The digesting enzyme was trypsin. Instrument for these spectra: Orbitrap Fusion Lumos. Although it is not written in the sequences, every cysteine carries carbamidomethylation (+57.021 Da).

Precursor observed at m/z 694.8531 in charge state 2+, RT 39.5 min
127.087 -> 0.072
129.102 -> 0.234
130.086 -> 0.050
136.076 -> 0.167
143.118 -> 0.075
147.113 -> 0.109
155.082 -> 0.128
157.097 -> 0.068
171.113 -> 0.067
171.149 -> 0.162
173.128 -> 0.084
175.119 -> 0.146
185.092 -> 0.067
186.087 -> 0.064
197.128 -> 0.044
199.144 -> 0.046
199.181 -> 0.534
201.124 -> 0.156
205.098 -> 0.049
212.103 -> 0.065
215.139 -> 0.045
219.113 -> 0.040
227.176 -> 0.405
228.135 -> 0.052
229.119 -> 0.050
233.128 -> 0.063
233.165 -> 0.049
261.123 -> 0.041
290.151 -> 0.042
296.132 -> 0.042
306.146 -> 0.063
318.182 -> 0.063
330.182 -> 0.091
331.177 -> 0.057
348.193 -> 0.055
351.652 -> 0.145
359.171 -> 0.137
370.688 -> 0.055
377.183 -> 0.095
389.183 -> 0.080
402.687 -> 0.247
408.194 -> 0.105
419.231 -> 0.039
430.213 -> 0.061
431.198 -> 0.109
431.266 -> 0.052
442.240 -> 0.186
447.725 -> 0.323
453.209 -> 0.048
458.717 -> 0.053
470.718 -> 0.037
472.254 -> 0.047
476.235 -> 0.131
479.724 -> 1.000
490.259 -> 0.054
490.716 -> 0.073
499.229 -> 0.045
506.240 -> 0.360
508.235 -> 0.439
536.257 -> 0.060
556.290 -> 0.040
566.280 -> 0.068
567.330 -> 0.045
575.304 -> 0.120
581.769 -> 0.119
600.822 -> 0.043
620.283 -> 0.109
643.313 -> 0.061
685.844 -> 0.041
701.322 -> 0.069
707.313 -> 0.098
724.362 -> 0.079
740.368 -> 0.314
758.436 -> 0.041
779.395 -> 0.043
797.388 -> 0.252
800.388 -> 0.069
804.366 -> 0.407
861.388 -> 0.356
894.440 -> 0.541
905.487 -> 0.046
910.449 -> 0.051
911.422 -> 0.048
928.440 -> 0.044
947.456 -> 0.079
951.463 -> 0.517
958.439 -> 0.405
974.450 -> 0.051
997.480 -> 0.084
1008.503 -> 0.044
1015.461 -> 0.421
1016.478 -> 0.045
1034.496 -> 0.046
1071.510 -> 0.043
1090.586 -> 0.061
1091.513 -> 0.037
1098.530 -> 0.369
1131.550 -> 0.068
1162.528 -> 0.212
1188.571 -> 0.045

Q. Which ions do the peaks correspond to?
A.
127.09 GP-CO internal
155.08 GP internal
157.10 PS-CO internal
175.12 y1
185.09 PS internal
199.18 a2
205.10 FG internal
212.10 NP internal
227.18 b2
318.18 LFG internal
359.17 FGPG internal
370.69 y7-CH4SO 2+
402.69 y7 2+
431.20 y8 2+
431.27 b4
442.24 y4-CH4SO
447.73 y9-CH4SO 2+
453.21 PGPSN internal
470.72 y9-H2O 2+
476.24 y10-CH4SO 2+
479.72 y9 2+
499.23 y10-H2O 2+
506.24 y4
508.24 y10 2+
567.33 b6-H2O
581.77 y11 2+
620.28 y5
643.31 y6-CH4SO
685.84 p-H2O 2+
707.31 y6
740.37 y7-CH4SO
797.39 y8-CH4SO
804.37 y7
861.39 y8
894.44 y9-CH4SO
951.46 y10-CH4SO
958.44 y9
1015.46 y10
1098.53 y11-CH4SO
1162.53 y11

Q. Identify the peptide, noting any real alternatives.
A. LLFGPGPSNPSM(ox)R
Chance of being right: 99%

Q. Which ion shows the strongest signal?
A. mz=479.724; ion=y9 2+; description=the last 9 residues (PGPSNPSMR), charge 2+